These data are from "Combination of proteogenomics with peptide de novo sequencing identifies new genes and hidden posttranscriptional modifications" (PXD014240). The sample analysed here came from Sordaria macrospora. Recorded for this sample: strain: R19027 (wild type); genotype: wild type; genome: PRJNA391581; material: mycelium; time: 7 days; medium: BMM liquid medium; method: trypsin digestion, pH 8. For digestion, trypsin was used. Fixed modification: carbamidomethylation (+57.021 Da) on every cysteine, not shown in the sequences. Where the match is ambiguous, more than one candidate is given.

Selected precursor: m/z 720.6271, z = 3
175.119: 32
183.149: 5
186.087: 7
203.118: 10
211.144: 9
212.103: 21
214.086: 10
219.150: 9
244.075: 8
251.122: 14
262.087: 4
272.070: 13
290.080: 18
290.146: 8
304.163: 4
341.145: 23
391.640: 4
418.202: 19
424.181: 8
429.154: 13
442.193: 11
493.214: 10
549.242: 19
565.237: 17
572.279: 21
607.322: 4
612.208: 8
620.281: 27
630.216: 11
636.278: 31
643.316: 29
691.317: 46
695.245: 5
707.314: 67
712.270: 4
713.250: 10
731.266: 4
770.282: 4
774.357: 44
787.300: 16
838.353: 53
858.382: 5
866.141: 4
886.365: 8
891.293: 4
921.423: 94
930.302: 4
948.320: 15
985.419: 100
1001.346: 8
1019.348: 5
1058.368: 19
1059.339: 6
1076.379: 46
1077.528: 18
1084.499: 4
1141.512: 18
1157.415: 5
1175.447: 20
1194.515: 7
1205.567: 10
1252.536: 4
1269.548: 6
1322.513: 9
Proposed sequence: ECPNETCGAGVFM[+15.9949]AAMQDR 50%; ECPNETCGAGVFMAAM[+15.9949]QDR 45%
Protein: Ubiquitin-like domain-containing protein (SMACR_06073, A0A8S8ZHF3) | Position in protein: 120-138 | Species: Sordaria macrospora | Neutral mass: 2158.859 Da
Labelled peaks under the best match:
985.42  y8
921.42  y8-CH4SO
838.35  y7
691.32  y6
1076.38  b10
774.36  y7-CH4SO
175.12  y1
620.28  y5
341.15  int. PNE
212.10  int. PN
1175.45  b11
1058.37  b10-H2O
418.20  y3
549.24  y4
1141.51  y10
290.08  b2
948.32  b8
272.07  b2-H2O
442.19  int. PNET
630.22  b5
493.21  y8²⁺
1205.57  y12-CH4SO
713.25  b6-H2O
1322.51  b12
290.15  y2
1001.35  b9-H2O
612.21  b5-H2O
186.09  int. GAG
1059.34  b10-NH3
1019.35  b9
262.09  a2
930.30  b8-H2O
891.29  b7
1252.54  y12-NH3
304.16  int. GVF
1084.50  y9
731.27  b6